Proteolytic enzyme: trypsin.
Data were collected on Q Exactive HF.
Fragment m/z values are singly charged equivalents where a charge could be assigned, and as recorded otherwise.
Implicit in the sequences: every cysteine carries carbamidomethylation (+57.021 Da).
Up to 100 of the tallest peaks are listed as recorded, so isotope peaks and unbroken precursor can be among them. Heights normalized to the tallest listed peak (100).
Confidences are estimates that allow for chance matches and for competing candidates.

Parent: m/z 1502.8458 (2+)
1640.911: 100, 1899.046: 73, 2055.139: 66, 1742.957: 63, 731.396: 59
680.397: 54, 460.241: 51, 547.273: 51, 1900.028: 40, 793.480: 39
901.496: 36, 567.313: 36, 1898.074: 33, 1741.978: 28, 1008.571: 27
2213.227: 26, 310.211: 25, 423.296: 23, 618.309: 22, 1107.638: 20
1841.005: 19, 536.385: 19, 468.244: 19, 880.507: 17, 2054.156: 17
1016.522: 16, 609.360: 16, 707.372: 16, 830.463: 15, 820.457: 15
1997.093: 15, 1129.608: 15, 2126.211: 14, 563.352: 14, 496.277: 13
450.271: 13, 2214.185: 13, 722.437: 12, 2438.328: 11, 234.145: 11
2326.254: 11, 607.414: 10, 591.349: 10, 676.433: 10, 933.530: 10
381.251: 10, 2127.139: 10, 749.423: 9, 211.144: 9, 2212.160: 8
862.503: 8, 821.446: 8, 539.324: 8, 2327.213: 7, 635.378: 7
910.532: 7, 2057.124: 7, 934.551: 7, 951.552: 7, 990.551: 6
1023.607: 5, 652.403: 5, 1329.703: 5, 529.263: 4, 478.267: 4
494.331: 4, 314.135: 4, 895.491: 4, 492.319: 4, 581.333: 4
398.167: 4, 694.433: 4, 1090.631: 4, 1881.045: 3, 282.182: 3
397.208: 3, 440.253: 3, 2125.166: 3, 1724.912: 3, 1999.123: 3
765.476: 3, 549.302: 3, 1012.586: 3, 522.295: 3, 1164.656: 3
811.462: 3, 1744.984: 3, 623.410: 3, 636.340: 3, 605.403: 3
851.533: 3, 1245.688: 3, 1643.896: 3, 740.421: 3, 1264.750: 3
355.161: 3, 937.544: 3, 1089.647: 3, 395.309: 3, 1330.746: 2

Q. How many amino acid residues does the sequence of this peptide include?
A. The peptide is 31 residues long.

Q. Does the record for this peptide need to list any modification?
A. No, none.

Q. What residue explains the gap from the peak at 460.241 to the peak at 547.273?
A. The gap equals 87.032 and corresponds to serine (S), which has a residue mass of 87.032.

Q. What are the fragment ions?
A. 234.145 is y2; 460.241 is y4; 547.273 is y5; 618.309 is y6; 731.396 is y7; 830.463 is y8; 901.496 is y9; 1016.522 is y10; 1129.608 is y11; 1329.703 is y13; 1640.911 is y16; 1741.978 is y17; 1841.005 is y18; 1898.074 is y19; 1997.093 is y20; 2054.156 is y21; 2125.166 is y22; 355.161 is b4; 468.244 is b5; 567.313 is b6; 680.397 is b7; 793.480 is b8; 880.507 is b9; 951.552 is b10; 1008.571 is b11; 1107.638 is b12; 1164.656 is b13; 529.263 is y5-H2O; 1724.912 is y17-NH3; 1881.045 is y19-NH3; 549.302 is b6-H2O; 862.503 is b9-H2O; 933.530 is b10-H2O; 990.551 is b11-H2O; 1744.984 is b19-H2O; 440.253 is a5; 652.403 is a7; 211.144 is int PL; 282.182 is int APL; 310.211 is int PLV; 314.135 is int SPE; 381.251 is int APLV; 397.208 is int DAPL; 423.296 is int PLVL; 623.410 is int PLVLLS

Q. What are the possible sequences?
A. {"ADAPLVLLSAGVGVTPLTSILDAVLASPESK": "99%"}

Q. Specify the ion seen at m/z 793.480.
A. m/z 793.480: b8, the first 8 residues (ADAPLVLL), charge 1+.

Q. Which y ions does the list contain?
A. y2, y4, y5, y6, y7, y8, y9, y10, y11, y13, y16, y17, y18, y19, y20, y21 and y22.

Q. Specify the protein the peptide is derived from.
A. nitric oxide dioxygenase (BJF96_g9975, A0A2J8EPV9), residues 311 to 341 (shared; other genes: 1).